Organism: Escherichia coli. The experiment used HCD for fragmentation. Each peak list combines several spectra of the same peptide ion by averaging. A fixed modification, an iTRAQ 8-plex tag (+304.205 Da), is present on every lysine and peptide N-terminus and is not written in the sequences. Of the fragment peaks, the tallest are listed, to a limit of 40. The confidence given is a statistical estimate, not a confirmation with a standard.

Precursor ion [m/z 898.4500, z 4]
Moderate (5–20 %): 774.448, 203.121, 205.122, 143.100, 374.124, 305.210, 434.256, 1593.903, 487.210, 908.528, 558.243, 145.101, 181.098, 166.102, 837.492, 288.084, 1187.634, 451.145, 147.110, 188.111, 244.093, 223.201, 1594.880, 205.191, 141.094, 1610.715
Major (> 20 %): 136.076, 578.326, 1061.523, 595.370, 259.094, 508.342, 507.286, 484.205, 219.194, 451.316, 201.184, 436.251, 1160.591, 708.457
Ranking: {"MAAPVGDDVYGDDPTVNALQDYAAELSGK": 0.90}
Modified residues: only the fixed ones
Backbone bonds with an ion: 13 of 28
Protein match: Low specificity L-threonine aldolase (ltaE, P75823)
Residues: 21-49
Taxon: Escherichia coli
Annotation:
451.32 → y(1)+ +K
508.34 → y(2)+ +G
595.37 → y(3)+ +S
708.46 → y(4)+ +L
837.49 → y(5)+ +E
908.53 → y(6)+ +A
436.25 → b(1)+ +M
507.29 → b(2)+ +A
578.33 → b(3)+ +A
774.45 → b(5)+ +PV
1061.52 → b(8)+ +GDD
1160.59 → b(9)+ +V
1610.72 → b(13)+
244.09 → int QD
288.08 → int GDD
451.15 → int YGDD
484.21 → int PVGDD
136.08 → imm. Y
305.21 → whole tag